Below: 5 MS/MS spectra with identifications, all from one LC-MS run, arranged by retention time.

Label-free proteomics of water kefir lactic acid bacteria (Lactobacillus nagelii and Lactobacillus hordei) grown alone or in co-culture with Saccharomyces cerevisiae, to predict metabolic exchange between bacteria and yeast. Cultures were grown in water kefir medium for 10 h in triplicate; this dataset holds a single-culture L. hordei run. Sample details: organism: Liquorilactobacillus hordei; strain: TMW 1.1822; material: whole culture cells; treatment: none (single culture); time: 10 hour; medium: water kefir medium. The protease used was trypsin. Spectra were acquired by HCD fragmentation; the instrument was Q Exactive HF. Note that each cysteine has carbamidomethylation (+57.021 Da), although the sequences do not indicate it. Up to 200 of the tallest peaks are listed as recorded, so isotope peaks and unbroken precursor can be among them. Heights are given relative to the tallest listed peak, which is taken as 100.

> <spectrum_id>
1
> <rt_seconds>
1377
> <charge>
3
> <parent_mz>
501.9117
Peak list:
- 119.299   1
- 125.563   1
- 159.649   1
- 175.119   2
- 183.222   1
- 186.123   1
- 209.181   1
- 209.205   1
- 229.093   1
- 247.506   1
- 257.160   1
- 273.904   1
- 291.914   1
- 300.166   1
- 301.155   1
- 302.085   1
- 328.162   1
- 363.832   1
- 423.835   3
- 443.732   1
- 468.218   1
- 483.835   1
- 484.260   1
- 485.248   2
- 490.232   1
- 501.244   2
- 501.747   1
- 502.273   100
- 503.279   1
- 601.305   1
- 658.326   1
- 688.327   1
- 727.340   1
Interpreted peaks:
m/z 175.119: y1
m/z 601.305: y5
m/z 301.155: y5^2+
m/z 490.232: b4
m/z 658.326: b6
m/z 727.340: b7-H2O
Rank 1: KM[Oxidation]VDPASASPNSQR (strong, 90%)
Precursor error: -1.0 ppm | Matched intensity: 4% | Protein: Peptide ABC transporter substrate-binding protein (BSQ49_10460, A0A3S6QWL0) | Location: 119-132

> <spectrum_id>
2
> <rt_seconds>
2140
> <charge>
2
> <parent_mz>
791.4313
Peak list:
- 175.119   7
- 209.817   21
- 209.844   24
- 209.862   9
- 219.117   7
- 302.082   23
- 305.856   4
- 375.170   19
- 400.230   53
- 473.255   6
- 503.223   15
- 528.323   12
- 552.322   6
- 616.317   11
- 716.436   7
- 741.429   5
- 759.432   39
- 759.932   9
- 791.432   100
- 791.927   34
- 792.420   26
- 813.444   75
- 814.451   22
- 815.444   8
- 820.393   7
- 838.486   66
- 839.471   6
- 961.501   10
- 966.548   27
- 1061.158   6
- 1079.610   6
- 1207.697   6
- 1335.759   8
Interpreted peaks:
m/z 175.119: y1
m/z 400.230: y3
m/z 528.323: y4
m/z 741.429: y6
m/z 838.486: y7
m/z 966.548: y8
m/z 1207.697: y10
m/z 1335.759: y11
m/z 375.170: b3
m/z 503.223: b4
m/z 616.317: b5
m/z 219.117: a2
m/z 759.432: parent-CH4SO^2+
m/z 791.432: parent^2+
m/z 759.932: parent-CH4SO^2+ M+1
m/z 791.927: parent^2+ M+1
Rank 1: M[Oxidation]VQQLQPNVKPQR (very strong, 99%)
Precursor error: +1.5 ppm | Matched intensity: 61% | Protein: Biotin carboxyl carrier protein of acetyl-CoA carboxylase (BSQ49_03620, A0A3Q8CBQ7) | Location: 41-53

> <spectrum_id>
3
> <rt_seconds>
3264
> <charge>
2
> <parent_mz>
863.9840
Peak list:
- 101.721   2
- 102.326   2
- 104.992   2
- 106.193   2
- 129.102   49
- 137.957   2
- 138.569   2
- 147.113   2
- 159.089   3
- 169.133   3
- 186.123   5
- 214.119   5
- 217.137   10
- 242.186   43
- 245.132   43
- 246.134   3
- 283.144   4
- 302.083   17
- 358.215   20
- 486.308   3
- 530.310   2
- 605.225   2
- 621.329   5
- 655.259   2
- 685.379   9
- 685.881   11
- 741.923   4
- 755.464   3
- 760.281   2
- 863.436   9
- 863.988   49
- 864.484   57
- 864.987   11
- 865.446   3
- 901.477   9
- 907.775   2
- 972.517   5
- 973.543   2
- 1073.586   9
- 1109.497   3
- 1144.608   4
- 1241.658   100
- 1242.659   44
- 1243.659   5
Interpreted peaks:
m/z 530.310: y6
m/z 901.477: y11
m/z 972.517: y12
m/z 1073.586: y13
m/z 1144.608: y14
m/z 1241.658: y15
m/z 621.329: y15^2+
m/z 685.379: y16^2+
m/z 741.923: y17^2+
m/z 245.132: b2
m/z 358.215: b3
m/z 486.308: b4
m/z 217.137: a2
m/z 863.988: parent^2+
m/z 242.186: int LK
m/z 246.134: b2 M+1
m/z 685.881: y16^2+ M+1
m/z 864.484: parent^2+ M+1
m/z 864.987: parent^2+ M+2
m/z 1242.659: y15 M+1
m/z 1243.659: y15 M+2
Rank 1: IMLKPATAGSGVAAGGAVR (strong, 90%)
Precursor error: -1.5 ppm | Matched intensity: 78% | Protein: Small ribosomal subunit protein uS5 (rpsE, A0A3Q8CWZ7) | Location: 94-112

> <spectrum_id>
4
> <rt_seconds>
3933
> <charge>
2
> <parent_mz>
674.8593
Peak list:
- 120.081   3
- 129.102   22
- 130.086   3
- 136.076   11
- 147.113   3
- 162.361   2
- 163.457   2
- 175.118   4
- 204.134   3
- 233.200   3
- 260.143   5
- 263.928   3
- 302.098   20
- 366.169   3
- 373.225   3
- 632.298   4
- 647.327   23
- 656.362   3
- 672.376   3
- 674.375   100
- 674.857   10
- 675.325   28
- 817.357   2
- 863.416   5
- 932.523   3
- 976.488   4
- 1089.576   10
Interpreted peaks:
m/z 147.113: y1
m/z 204.134: y2
m/z 863.416: y9
m/z 976.488: y10
m/z 1089.576: y11
m/z 260.143: b2
m/z 373.225: b3
m/z 129.102: y1-H2O
m/z 130.086: y1-NH3
m/z 674.857: parent^2+
Rank 1: MKLLSDAEGSLGK (strong, 90%)
Precursor error: -2.0 ppm | Matched intensity: 24% | Protein: 2-Cys peroxiredoxin (BSQ49_00585, A0A3Q8CER3) | Location: 101-113

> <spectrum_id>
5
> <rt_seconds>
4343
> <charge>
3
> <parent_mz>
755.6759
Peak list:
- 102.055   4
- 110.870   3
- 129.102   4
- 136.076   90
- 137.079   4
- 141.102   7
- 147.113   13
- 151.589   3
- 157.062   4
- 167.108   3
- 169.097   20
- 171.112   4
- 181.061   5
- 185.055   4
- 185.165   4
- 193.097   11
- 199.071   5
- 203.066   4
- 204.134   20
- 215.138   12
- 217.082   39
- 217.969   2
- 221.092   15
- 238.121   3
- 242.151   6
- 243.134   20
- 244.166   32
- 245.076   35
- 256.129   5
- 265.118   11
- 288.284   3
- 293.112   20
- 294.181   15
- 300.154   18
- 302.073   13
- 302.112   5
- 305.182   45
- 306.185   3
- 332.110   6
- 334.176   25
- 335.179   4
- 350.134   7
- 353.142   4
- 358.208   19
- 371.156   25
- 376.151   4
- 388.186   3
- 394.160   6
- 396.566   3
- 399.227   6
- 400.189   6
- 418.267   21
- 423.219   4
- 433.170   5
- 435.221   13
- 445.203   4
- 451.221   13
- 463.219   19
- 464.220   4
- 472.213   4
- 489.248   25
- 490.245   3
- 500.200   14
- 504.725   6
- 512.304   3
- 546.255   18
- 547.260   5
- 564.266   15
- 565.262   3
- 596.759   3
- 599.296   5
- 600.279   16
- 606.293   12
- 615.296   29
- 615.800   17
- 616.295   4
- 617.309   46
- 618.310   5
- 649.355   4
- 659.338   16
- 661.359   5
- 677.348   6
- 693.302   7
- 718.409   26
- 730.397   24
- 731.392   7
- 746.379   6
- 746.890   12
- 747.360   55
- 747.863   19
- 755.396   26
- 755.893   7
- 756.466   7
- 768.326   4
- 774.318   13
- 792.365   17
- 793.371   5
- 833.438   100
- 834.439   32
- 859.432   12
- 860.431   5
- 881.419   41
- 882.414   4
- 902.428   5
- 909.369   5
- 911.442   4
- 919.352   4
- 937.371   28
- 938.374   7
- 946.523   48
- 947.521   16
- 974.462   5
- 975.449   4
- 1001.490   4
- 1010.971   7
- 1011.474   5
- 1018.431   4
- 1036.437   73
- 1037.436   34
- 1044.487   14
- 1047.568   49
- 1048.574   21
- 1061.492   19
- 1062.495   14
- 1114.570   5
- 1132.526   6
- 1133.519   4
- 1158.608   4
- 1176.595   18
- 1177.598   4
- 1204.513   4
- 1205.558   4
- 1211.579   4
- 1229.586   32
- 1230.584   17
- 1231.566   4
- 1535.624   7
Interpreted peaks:
m/z 147.113: y1
m/z 244.166: y2
m/z 358.208: y3
m/z 489.248: y4
m/z 617.309: y5
m/z 730.397: y6
m/z 859.432: y7
m/z 974.462: y8
m/z 1061.492: y9
m/z 1132.526: y10
m/z 1229.586: y11
m/z 615.296: y11^2+
m/z 1010.971: y18^2+
m/z 245.076: b2
m/z 774.318: b7
m/z 937.371: b8
m/z 1036.437: b9
m/z 1204.513: b11
m/z 1535.624: b14
m/z 768.326: b14^2+
m/z 129.102: y1-H2O
m/z 600.279: y5-NH3
m/z 1211.579: y11-H2O
m/z 606.293: y11-H2O^2+
m/z 919.352: b8-H2O
m/z 1018.431: b9-H2O
m/z 217.082: a2
m/z 909.369: a8
m/z 256.129: int PAS
m/z 332.110: int SDE
m/z 371.156: int PASD
m/z 500.200: int PASDE
m/z 102.055: imm E
m/z 136.076: imm Y
m/z 137.079: imm Y M+1
m/z 615.800: y11^2+ M+1
m/z 618.310: y5 M+1
m/z 860.431: y7 M+1
m/z 938.374: b8 M+1
m/z 1011.474: y18^2+ M+1
m/z 1037.436: b9 M+1
m/z 1062.495: y9 M+1
m/z 1230.584: y11 M+1
Rank 1: DEGTSFHYVPASDEIQMNPK (very strong, 99%)
Precursor error: +0.1 ppm | Matched intensity: 41% | Protein: Uridine phosphorylase (BSQ49_06485, A0A3S6QQB0) | Location: 128-147